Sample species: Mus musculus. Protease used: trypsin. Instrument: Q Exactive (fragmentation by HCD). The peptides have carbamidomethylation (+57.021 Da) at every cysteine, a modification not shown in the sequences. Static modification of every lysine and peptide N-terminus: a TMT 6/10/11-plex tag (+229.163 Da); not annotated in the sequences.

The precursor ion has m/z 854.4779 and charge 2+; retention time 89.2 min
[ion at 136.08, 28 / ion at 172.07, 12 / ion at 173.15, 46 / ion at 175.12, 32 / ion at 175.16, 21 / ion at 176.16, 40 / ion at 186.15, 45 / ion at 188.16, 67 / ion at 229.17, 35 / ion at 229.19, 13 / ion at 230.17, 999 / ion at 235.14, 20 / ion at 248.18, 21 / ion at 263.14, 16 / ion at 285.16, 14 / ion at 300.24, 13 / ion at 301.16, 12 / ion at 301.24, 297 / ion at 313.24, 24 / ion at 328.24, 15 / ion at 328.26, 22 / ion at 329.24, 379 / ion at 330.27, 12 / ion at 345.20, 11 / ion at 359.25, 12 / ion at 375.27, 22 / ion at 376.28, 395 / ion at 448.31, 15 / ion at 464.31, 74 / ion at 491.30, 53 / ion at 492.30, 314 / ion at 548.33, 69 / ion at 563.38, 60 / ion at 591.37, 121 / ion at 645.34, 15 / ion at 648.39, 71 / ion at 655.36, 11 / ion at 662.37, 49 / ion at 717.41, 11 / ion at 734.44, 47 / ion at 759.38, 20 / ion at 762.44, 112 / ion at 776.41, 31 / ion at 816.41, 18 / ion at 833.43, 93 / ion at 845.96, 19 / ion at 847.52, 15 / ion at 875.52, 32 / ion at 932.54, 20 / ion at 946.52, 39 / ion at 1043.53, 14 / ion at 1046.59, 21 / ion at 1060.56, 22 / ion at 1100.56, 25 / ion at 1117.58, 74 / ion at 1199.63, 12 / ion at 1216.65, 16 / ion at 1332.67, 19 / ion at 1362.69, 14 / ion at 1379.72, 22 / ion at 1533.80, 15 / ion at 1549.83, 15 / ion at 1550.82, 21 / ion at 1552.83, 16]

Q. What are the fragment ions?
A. Imm-Y at 136.08, int. GN at 172.07, intact tag at 230.17, int. YV-CO at 235.14, int. YV at 263.14, int. GNL at 285.16, a(1) at 301.24, b(1) at 329.24, y(1)-NH3 at 359.25, y(1) at 376.28, a(2) at 464.31, y(2) at 491.30, b(2) at 492.30, y(3) at 548.33, a(3) at 563.38, b(3) at 591.37, y(4)-NH3 at 645.34, b(4) at 648.39, y(4) at 662.37, a(5) at 734.44, y(5)-NH3 at 759.38, b(5) at 762.44, y(5) at 776.41, y(6)-NH3 at 816.41, y(6) at 833.43, precursor-NH3^2 at 845.96, a(6) at 847.52, b(6) at 875.52, b(7) at 932.54, y(7) at 946.52, y(8)-NH3 at 1043.53, b(8) at 1046.59, y(8) at 1060.56, y(9)-NH3 at 1100.56, y(9) at 1117.58, y(10) at 1216.65, b(11) at 1332.67, y(11)-NH3 at 1362.69, y(11) at 1379.72

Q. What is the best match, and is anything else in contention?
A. VYVGNLGNNGN[Deamidated]K (99%)